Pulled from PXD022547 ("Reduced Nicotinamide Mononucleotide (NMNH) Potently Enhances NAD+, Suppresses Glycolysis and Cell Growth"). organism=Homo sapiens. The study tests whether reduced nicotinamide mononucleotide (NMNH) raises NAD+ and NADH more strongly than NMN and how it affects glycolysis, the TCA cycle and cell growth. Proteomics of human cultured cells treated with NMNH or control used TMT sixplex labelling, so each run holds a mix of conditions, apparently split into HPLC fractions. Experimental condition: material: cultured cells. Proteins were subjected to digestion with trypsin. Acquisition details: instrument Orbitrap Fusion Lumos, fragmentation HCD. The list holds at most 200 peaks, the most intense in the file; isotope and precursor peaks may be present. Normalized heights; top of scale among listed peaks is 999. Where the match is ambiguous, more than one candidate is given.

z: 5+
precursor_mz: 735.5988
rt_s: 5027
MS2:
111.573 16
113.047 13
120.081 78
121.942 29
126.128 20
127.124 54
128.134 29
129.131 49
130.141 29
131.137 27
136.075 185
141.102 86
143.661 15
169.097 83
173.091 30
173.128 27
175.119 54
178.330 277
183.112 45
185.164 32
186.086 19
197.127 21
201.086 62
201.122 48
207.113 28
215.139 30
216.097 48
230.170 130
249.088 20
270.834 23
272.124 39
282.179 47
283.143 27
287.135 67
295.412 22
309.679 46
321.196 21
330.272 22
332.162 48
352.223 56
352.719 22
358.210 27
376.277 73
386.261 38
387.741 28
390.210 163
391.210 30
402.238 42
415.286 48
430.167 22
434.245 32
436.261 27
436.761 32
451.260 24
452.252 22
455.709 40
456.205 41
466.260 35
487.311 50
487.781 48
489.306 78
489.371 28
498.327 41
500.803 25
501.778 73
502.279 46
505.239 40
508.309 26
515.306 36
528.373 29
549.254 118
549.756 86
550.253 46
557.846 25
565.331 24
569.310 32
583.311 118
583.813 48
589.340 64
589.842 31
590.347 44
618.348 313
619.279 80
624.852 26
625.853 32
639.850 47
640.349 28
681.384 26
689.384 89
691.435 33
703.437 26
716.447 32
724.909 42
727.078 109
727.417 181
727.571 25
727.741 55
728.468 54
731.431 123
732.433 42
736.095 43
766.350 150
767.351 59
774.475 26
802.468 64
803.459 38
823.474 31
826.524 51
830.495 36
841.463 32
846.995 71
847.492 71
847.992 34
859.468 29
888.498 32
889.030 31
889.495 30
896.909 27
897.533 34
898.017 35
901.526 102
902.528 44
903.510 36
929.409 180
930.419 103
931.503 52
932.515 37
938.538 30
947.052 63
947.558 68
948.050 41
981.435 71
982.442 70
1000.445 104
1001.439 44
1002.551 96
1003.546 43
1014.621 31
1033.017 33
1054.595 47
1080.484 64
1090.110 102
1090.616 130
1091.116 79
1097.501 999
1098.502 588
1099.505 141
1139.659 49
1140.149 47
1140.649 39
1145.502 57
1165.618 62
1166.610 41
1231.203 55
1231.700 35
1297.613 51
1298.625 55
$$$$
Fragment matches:
120.081 → F immonium
126.128 → reporter
127.124 → reporter
128.134 → reporter
129.131 → reporter
130.141 → reporter
131.137 → reporter
136.075 → Y immonium
141.102 → PA-CO internal
169.097 → PA internal
173.091 → AE-CO internal
173.128 → TV-CO internal
175.119 → y1
183.112 → TV-H2O internal
186.086 → NA internal
197.127 → VP internal
201.086 → AE internal
201.122 → TV internal
216.097 → TN internal
230.170 → cleaved tag
272.124 → AEA internal
287.135 → TNA internal
309.679 → b3(2+)
332.162 → PAY internal
390.210 → y3
391.210 → y3 isotope
415.286 → GK(+229.16) internal
456.205 → y7-H2O(2+)
466.260 → b6(2+)
487.311 → K(+229.16)E internal
489.306 → b2
501.778 → b7(2+)
502.279 → b7(2+) isotope
505.239 → y4
528.373 → LGK(+229.16) internal
549.254 → y9(2+)
549.756 → y9(2+) isotope
583.311 → b8(2+)
583.813 → b8(2+) isotope
618.348 → b3
619.279 → y5
639.850 → b9(2+)
640.349 → b9(2+) isotope
691.435 → YLGK(+229.16) internal
703.437 → a4
727.078 → b16(3+)
727.417 → b16(3+) isotope
731.431 → b4
732.433 → b4 isotope
766.350 → y6
767.351 → y6 isotope
774.475 → a5
802.468 → b5
846.995 → b11(2+)
847.492 → b11(2+) isotope
847.992 → b11(2+) 2nd isotope
929.409 → y7
930.419 → y7 isotope
931.503 → b6
938.538 → b13-NH3(2+)
947.052 → b13(2+)
947.558 → b13(2+) isotope
1000.445 → y8
1001.439 → y8 isotope
1002.551 → b7
1003.546 → b7 isotope
1054.595 → b15(2+)
1080.484 → y9-NH3
1090.110 → b16(2+)
1090.616 → b16(2+) isotope
1091.116 → b16(2+) 2nd isotope
1097.501 → y9
1098.502 → y9 isotope
1099.505 → y9 2nd isotope
1139.659 → b17(2+)
1165.618 → b8
1231.203 → b19-NH3(2+)
1231.700 → b19-NH3(2+) isotope
1297.613 → y11
1298.625 → y11 isotope
Putative IDs:
#1 MK(+229.16)EIAEAYLGK(+229.16)TVTNAVVTVPAYFNDSQR (99%)
Modified residues: a TMT 6/10/11-plex tag on K2 and a TMT 6/10/11-plex tag on K11 | Formula: C159[13C]8H267N39[15N]2O49S | Matched intensity: 70% | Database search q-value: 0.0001 | Taxon: Homo sapiens | Order taken from the database: M1-K2, G10-K11, T12-V13, T14-N15, T19-V20, S27-Q28